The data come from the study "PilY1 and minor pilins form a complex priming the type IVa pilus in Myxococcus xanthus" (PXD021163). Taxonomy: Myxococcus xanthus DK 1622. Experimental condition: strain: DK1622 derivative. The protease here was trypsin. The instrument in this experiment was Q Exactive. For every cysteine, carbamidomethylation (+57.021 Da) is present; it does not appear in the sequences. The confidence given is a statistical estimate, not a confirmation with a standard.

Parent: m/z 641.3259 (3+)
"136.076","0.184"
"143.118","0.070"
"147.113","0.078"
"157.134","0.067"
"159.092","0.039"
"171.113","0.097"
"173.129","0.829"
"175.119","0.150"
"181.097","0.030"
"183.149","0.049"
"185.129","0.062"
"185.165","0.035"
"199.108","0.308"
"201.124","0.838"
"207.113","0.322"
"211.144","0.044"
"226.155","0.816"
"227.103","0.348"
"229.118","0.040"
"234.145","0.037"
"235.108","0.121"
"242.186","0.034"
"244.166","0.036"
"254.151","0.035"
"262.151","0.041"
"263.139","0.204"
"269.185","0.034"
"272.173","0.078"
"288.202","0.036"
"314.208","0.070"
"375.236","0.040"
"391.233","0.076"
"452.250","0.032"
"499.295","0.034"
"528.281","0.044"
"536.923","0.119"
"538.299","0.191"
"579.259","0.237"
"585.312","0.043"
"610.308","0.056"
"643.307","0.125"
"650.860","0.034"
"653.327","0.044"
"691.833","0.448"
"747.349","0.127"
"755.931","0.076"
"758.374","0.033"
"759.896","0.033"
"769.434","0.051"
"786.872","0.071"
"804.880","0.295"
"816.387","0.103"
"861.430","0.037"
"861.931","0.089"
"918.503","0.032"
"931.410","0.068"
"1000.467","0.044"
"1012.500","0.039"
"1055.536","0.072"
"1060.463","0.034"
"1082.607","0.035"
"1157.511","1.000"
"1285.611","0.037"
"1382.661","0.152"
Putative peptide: SLIPEPKPEDYDYLSR
Estimated probability: 0.99
Modified residues: none
Formula: C87H132N20O29
Precursor mass error: +4.7 ppm
Share of listed intensity explained: 74%
Source protein: nicotinate phosphoribosyltransferase (MXAN_5575, Q1D0V9)
Measured neutral mass: 1920.956 Da
Identified fragments: {"175.12": "y1", "262.15": "y2", "375.24": "y3", "538.30": "y4", "653.33": "y5", "816.39": "y6", "931.41": "y7", "1060.46": "y8", "1157.51": "y9", "579.26": "y9++", "1285.61": "y10", "643.31": "y10++", "1382.66": "y11", "691.83": "y11++", "804.88": "y13++", "536.92": "y13+++", "861.43": "y14++", "201.12": "b2", "314.21": "b3", "747.35": "y12-H2O++", "173.13": "a2", "183.15": "int(IP-CO)", "199.11": "int(PE-CO)", "211.14": "int(IP)", "226.16": "int(PK)", "227.10": "int(PE)", "452.25": "int(PEPK)", "136.08": "imm. Y"}